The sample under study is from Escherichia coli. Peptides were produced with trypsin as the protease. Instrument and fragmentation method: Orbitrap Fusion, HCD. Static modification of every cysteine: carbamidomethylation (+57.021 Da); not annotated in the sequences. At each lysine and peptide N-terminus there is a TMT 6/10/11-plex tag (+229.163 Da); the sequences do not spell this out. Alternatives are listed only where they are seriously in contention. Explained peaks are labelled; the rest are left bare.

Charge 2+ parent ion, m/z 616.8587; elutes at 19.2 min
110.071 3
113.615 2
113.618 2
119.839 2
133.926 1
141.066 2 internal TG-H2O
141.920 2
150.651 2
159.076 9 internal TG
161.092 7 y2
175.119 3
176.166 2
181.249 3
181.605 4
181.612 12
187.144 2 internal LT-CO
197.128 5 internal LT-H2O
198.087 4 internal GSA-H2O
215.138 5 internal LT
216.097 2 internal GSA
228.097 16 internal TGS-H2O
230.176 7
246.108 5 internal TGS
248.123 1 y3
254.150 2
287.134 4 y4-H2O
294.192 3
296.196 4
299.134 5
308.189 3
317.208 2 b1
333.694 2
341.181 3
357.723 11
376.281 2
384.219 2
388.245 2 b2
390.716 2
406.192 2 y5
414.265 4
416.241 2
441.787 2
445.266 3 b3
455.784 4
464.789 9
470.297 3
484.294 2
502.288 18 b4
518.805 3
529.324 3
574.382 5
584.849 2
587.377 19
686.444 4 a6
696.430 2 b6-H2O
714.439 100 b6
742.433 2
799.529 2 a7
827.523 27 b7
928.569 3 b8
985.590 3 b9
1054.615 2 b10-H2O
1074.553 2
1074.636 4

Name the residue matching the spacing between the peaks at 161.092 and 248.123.
It works out to 87.031, which fits serine (S) (residue mass 87.032).

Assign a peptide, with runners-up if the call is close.
SAGGIVLTGSAA
Estimated confidence: 99%

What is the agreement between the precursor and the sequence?
The expected m/z is 616.8560, making the error +4.3 ppm.

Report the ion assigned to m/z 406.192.
Peak m/z 406.192 -> y5: the last 5 residues (TGSAA), charge 1+.

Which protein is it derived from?
Co-chaperonin GroES (groES, P0A6G1), residues 21 to 32.

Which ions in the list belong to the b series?
b1, b2, b3, b4, b6, b7, b8 and b9.